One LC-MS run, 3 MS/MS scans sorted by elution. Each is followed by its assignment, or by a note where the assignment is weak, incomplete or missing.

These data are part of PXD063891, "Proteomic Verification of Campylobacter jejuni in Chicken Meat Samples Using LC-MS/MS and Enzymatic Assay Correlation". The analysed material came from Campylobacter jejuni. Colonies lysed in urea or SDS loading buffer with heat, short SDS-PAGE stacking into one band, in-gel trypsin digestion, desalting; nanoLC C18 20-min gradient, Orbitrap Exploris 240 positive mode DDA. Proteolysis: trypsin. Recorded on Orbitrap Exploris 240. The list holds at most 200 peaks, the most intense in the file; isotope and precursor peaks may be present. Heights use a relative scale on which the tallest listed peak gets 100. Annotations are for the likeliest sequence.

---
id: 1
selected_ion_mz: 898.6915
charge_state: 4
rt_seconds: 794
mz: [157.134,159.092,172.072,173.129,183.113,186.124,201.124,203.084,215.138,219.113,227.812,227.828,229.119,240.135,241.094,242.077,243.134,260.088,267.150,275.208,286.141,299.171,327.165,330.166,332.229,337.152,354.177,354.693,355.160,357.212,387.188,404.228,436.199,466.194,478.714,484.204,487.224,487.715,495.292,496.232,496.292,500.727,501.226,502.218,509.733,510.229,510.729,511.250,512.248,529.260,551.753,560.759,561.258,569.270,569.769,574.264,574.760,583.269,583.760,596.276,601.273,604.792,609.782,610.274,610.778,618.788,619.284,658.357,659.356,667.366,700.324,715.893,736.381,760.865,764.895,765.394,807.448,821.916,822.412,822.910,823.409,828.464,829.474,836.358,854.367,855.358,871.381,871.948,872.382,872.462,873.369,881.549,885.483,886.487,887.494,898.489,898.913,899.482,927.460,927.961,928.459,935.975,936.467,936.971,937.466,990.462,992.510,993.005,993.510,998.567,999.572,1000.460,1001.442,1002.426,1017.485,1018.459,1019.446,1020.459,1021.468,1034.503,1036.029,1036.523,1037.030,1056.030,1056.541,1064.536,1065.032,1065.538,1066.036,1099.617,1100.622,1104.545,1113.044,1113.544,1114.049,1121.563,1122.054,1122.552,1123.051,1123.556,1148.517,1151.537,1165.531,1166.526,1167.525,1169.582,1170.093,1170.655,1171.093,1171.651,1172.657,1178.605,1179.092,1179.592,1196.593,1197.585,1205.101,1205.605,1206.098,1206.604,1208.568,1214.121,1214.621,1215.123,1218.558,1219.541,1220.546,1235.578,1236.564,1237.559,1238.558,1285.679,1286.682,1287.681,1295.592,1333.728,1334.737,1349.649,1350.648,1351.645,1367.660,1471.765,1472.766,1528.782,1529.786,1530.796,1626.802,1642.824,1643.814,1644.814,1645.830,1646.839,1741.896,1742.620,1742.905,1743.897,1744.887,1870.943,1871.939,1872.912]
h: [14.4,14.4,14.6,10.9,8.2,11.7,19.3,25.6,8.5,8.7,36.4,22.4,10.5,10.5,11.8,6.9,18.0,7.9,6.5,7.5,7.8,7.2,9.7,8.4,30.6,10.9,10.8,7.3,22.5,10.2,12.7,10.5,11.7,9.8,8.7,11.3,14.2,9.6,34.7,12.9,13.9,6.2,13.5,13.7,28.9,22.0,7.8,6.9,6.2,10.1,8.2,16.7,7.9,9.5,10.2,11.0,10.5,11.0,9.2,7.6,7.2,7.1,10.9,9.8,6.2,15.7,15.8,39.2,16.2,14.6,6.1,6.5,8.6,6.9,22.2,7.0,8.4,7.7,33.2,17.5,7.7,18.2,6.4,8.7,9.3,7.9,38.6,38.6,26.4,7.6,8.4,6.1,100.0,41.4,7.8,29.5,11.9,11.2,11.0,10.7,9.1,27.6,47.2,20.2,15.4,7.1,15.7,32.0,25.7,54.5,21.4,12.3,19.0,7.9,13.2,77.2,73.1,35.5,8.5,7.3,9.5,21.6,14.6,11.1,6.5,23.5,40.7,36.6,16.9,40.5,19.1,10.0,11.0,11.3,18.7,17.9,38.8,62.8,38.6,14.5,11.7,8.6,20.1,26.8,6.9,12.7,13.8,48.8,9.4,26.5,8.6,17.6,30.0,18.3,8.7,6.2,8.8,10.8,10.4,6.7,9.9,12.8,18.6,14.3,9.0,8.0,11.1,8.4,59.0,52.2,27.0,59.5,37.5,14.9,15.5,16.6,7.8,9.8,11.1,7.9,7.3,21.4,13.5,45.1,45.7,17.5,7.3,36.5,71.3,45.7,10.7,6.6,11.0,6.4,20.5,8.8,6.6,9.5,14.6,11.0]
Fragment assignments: 275.208 (y2 +KK), 332.229 (y3 +G), 495.292 (y4 +Y), 658.357 (y5 +Y), 828.464 (y7 +GL), 885.483 (y8 +G), 998.567 (y9 +L), 1099.617 (y10 +T), 1170.655 (y11 +A), 1285.679 (y12 +D), 1471.765 (y13 +W), 736.381 (y13 2+), 1528.782 (y14 +G), 764.895 (y14 2+), 1642.824 (y15 +N), 821.916 (y15 2+), 1741.896 (y16 +V), 1870.943 (y17 +E), 935.975 (y17 2+), 992.510 (y18 2+ +I), 1036.029 (y19 2+ +S), 1064.536 (y20 2+ +G), 1121.563 (y21 2+ +N), 357.212 (b3 +KDL), 529.260 (b5 +GN(+0.98)), 700.324 (b7 +GN), 436.199 (b9 2+ +GN), 1018.459 (b10 +F), 509.733 (b10 2+), 1165.531 (b11 +F), 583.269 (b11 2+), 1236.564 (b12 +A), 618.788 (b12 2+), 1349.649 (b13 +L), 760.865 (b15 2+ +NG), 927.460 (y17-NH3 2+), 1056.030 (y20-NH3 2+), 1113.044 (y21-NH3 2+), 1169.582 (y22-NH3 2+), 1205.101 (y23-NH3 2+), 511.250 (b5-H2O), 854.367 (b9-NH3), 1001.442 (b10-NH3), 500.727 (b10-H2O 2+), 501.226 (b10-NH3 2+), 574.264 (b11-H2O 2+), 1218.558 (b12-H2O), 1219.541 (b12-NH3), 609.782 (b12-H2O 2+), 610.274 (b12-NH3 2+), 990.462 (a10), 1208.568 (a12), 1197.585 (p 3+), 172.072 (internal GN), 173.129 (internal SI-CO), 183.113 (internal SI-H2O), 186.124 (internal GK), 201.124 (internal SI), 215.138 (internal TL), 219.113 (internal FA), 229.119 (internal DL), 243.134 (internal IE), 286.141 (internal DLG), 299.171 (internal ALN), 330.166 (internal SIE), 387.188 (internal GSIE), 512.248 (internal YYGK), 159.092 (imm. W), 496.292 (y4 isotope), 574.760 (b11-H2O 2+ isotope), 610.778 (b12-NH3 2+ isotope), 619.284 (b12 2+ isotope), 659.356 (y5 isotope), 765.394 (y14 2+ isotope), 822.412 (y15 2+ isotope), 822.910 (y15 2+ 2nd isotope), 823.409 (y15 2+ 3rd isotope), 829.474 (y7 isotope), 886.487 (y8 isotope), 887.494 (y8 2nd isotope), 927.961 (y17-NH3 2+ isotope), 928.459 (y17-NH3 2+ 2nd isotope), 993.005 (y18 2+ isotope), 993.510 (y18 2+ 2nd isotope), 999.572 (y9 isotope), 1036.523 (y19 2+ isotope), 1037.030 (y19 2+ 2nd isotope), 1056.541 (y20-NH3 2+ isotope), 1065.032 (y20 2+ isotope), 1065.538 (y20 2+ 2nd isotope), 1066.036 (y20 2+ 3rd isotope), 1100.622 (y10 isotope), 1113.544 (y21-NH3 2+ isotope), 1114.049 (y21-NH3 2+ 2nd isotope), 1166.526 (b11 isotope), 1167.525 (b11 2nd isotope), 1170.093 (y22-NH3 2+ isotope), 1171.651 (y11 isotope), 1172.657 (y11 2nd isotope), 1205.605 (y23-NH3 2+ isotope), 1206.098 (y23-NH3 2+ 2nd isotope), 1206.604 (y23-NH3 2+ 3rd isotope), 1220.546 (b12-NH3 isotope), 1237.559 (b12 isotope), 1238.558 (b12 2nd isotope), 1286.682 (y12 isotope), 1287.681 (y12 2nd isotope), 1350.648 (b13 isotope), 1351.645 (b13 2nd isotope), 1472.766 (y13 isotope), 1529.786 (y14 isotope), 1530.796 (y14 2nd isotope), 1643.814 (y15 isotope), 1644.814 (y15 2nd isotope), 1645.830 (y15 3rd isotope), 1742.905 (y16 isotope), 1743.897 (y16 2nd isotope), 1744.887 (y16 3rd isotope), 1871.939 (y17 isotope)
Likeliest peptide: KDLGN(+0.98)GNGNFFALNGSIEVNGWDATLGGLYYGKK via the M+1 peak [medium] / KDLGNGN(+0.98)GNFFALNGSIEVNGWDATLGGLYYGKK via the M+1 peak [very low]

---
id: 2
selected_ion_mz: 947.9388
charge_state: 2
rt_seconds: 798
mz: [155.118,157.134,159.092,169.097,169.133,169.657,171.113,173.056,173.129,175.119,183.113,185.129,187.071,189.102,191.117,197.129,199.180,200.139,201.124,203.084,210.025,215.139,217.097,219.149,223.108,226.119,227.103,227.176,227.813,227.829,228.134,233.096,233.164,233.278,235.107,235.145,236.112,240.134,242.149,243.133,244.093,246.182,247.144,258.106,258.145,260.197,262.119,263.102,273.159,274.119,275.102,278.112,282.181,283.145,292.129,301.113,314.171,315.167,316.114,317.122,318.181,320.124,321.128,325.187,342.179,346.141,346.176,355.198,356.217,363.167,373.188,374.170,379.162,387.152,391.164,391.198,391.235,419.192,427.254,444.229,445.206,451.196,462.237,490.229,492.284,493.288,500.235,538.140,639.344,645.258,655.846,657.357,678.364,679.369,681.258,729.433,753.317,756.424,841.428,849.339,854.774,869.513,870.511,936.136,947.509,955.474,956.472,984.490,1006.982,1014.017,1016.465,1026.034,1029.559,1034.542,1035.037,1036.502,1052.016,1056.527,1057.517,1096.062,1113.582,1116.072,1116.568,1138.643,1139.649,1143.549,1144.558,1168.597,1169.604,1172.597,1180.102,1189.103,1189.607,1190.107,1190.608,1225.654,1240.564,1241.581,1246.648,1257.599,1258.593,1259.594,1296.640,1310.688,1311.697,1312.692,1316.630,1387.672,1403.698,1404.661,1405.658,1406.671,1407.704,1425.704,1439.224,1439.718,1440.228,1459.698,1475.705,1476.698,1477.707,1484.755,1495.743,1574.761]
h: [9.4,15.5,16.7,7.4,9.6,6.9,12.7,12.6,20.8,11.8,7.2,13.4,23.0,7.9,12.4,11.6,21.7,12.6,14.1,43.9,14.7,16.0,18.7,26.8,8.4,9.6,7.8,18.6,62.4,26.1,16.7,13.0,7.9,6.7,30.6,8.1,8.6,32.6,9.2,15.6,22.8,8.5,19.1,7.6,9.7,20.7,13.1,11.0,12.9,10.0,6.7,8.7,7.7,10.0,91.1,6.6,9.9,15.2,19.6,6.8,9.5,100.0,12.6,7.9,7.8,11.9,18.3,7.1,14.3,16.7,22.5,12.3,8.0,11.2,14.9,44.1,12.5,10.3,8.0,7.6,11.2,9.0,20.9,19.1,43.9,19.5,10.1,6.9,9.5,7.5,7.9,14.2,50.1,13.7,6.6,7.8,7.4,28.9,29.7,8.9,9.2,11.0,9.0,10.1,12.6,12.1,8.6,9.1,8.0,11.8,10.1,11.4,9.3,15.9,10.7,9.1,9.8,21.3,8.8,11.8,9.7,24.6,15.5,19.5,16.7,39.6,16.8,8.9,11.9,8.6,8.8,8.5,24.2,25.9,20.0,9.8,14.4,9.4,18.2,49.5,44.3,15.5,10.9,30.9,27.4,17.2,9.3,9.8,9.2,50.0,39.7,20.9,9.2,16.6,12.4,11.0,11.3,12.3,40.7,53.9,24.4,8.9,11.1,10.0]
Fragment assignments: 260.197 (y2 +IK), 391.235 (y3 +M), 492.284 (y4 +T), 678.364 (y5 +W), 841.428 (y6 +Y), 955.474 (y7 +N), 1056.527 (y8 +T), 1143.549 (y9 +S), 1257.599 (y10 +N), 1404.661 (y11 +F), 1475.705 (y12 +A), 1574.761 (y13 +V), 173.056 (b2 +GD), 320.124 (b3 +F), 419.192 (b4 +V), 490.229 (b5 +A), 1240.564 (y10-NH3), 292.129 (a3), 391.198 (a4), 462.237 (a5), 318.181 (internal FVA), 379.162 (internal TNY), 451.196 (internal YWT), 159.092 (imm. W), 321.128 (b3 isotope), 493.288 (y4 isotope), 679.369 (y5 isotope), 956.472 (y7 isotope), 1144.558 (y9 isotope), 1258.593 (y10 isotope), 1259.594 (y10 2nd isotope), 1405.658 (y11 isotope), 1406.671 (y11 2nd isotope), 1476.698 (y12 isotope), 1477.707 (y12 2nd isotope)
Likeliest peptide: GDFVAFNSTNYWTMIK via the M+1 peak [fairly high]
Share of listed intensity explained: 37%; Stretches of unproven order: G1-D2, I15-K16

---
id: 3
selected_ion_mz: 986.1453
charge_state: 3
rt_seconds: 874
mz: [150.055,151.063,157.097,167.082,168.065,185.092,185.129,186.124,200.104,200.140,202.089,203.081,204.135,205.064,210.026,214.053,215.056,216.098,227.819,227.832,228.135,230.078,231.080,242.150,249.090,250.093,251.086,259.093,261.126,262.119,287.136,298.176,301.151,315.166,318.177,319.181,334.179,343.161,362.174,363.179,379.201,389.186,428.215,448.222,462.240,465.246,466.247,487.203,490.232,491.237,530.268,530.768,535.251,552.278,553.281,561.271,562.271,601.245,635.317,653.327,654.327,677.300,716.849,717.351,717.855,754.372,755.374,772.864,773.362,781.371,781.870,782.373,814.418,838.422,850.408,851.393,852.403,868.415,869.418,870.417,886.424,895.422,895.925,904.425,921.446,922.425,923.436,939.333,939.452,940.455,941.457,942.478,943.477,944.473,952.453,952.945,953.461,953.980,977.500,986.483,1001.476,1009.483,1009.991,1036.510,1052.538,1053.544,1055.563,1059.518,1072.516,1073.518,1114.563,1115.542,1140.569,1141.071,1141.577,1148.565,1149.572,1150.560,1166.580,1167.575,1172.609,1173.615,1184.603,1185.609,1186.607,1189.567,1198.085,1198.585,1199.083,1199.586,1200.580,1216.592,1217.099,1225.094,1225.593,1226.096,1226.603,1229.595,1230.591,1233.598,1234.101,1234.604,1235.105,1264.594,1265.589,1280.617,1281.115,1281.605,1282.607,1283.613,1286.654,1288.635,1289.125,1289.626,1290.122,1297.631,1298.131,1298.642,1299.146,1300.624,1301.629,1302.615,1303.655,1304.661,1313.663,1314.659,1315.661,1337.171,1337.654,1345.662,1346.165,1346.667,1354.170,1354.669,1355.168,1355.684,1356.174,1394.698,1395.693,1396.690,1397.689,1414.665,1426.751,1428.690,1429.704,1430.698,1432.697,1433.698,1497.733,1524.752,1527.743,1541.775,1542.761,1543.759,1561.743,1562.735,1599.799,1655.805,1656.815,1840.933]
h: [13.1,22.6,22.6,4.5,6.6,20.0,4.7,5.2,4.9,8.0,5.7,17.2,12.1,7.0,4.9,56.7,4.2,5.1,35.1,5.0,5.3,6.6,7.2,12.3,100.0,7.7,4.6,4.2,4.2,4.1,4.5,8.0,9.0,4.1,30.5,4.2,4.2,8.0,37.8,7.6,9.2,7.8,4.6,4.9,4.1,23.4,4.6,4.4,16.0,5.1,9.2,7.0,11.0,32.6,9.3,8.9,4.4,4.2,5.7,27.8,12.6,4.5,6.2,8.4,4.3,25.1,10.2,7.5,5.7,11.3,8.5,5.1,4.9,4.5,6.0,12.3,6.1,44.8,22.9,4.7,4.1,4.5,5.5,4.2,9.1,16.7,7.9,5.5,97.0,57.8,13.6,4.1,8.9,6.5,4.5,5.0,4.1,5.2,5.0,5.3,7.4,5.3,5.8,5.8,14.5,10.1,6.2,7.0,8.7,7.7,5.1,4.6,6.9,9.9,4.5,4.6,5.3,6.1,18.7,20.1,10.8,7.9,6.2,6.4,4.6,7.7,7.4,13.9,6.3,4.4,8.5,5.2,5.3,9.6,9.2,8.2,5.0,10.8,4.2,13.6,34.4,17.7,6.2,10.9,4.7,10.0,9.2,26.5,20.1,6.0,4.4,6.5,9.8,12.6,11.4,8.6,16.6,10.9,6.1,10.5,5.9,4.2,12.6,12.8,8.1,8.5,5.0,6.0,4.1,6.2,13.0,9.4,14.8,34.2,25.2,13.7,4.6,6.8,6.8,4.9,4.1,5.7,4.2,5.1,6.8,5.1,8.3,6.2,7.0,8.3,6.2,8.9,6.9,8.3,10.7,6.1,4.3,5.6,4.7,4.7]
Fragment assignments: 204.135 (y2 +GK), 318.177 (y3 +N), 465.246 (y4 +F), 552.278 (y5 +S), 653.327 (y6 +T), 754.372 (y7 +T), 868.415 (y8 +N), 939.452 (y9 +A), 1052.538 (y10 +I), 1166.580 (y11 +N), 1281.605 (y12 +D), 1394.698 (y13 +L), 1140.569 (y20 2+), 1198.085 (y21 2+ +D), 1233.598 (y22 2+ +A), 1297.631 (y23 2+ +Q), 1354.170 (y24 2+ +L), 249.090 (b2 +TM(+15.99)), 362.174 (b3 +L), 490.232 (b4 +Q), 561.271 (b5 +A), 1059.518 (b9), 530.268 (b9 2+), 1172.609 (b10 +L), 1303.655 (b11 +M), 1432.697 (b12 +E), 716.849 (b12 2+), 1561.743 (b13 +E), 781.371 (b13 2+), 895.422 (b15 2+ +LD), 952.453 (b16 2+ +N), 186.124 (y2-H2O), 301.151 (y3-NH3), 448.222 (y4-NH3), 535.251 (y5-NH3), 635.317 (y6-H2O), 850.408 (y8-H2O), 851.393 (y8-NH3), 921.446 (y9-H2O), 922.425 (y9-NH3), 1148.565 (y11-H2O), 1189.567 (y21-NH3 2+), 1225.094 (y22-NH3 2+), 1288.635 (y23-H2O 2+), 1345.662 (y24-NH3 2+), 185.092 (b2-CH4SO), 231.080 (b2-H2O), 298.176 (b3-CH4SO), 1497.733 (b13-CH4SO), 772.864 (b13-NH3 2+), 886.424 (b15-H2O 2+), 334.179 (a3), 462.240 (a4), 185.129 (internal IA), 200.104 (internal QA), 200.140 (internal IN-CO), 216.098 (internal NT), 228.135 (internal IN), 230.078 (internal DN), 242.150 (internal LQ), 259.093 (internal EE), 261.126 (internal M(+15.99)L), 262.119 (internal FN), 287.136 (internal ANT), 343.161 (internal DIN), 389.186 (internal M(+15.99)LQ), 428.215 (internal LQAD), 487.203 (internal EELD), 250.093 (b2 isotope), 319.181 (y3 isotope), 363.179 (b3 isotope), 466.247 (y4 isotope), 491.237 (b4 isotope), 530.768 (b9 2+ isotope), 553.281 (y5 isotope), 562.271 (b5 isotope), 654.327 (y6 isotope), 717.351 (b12 2+ isotope), 717.855 (b12 2+ 2nd isotope), 755.374 (y7 isotope), 773.362 (b13-NH3 2+ isotope), 781.870 (b13 2+ isotope), 782.373 (b13 2+ 2nd isotope), 852.403 (y8-NH3 isotope), 869.418 (y8 isotope), 870.417 (y8 2nd isotope), 895.925 (b15 2+ isotope), 923.436 (y9-NH3 isotope), 940.455 (y9 isotope), 941.457 (y9 2nd isotope), 1053.544 (y10 isotope), 1141.071 (y20 2+ isotope), 1141.577 (y20 2+ 2nd isotope), 1149.572 (y11-H2O isotope), 1167.575 (y11 isotope), 1173.615 (b10 isotope), 1198.585 (y21 2+ isotope), 1199.083 (y21 2+ 2nd isotope), 1199.586 (y21 2+ 3rd isotope), 1225.593 (y22-NH3 2+ isotope), 1226.096 (y22-NH3 2+ 2nd isotope), 1226.603 (y22-NH3 2+ 3rd isotope), 1234.101 (y22 2+ isotope), 1234.604 (y22 2+ 2nd isotope), 1235.105 (y22 2+ 3rd isotope), 1282.607 (y12 isotope), 1283.613 (y12 2nd isotope), 1289.125 (y23-H2O 2+ isotope), 1289.626 (y23-H2O 2+ 2nd isotope), 1290.122 (y23-H2O 2+ 3rd isotope), 1298.131 (y23 2+ isotope), 1298.642 (y23 2+ 2nd isotope), 1299.146 (y23 2+ 3rd isotope), 1304.661 (b11 isotope), 1346.165 (y24-NH3 2+ isotope), 1346.667 (y24-NH3 2+ 2nd isotope), 1354.669 (y24 2+ isotope), 1355.168 (y24 2+ 2nd isotope), 1395.693 (y13 isotope), 1396.690 (y13 2nd isotope), 1397.689 (y13 3rd isotope), 1433.698 (b12 isotope), 1562.735 (b13 isotope)
Likeliest peptide: TM(+15.99)LQADINRLMEELDNIANTTSFNGK via the M+1 peak [high]
Share of listed intensity explained: 72%; Stretches of unproven order: T1-M2, I7-R9, G25-K26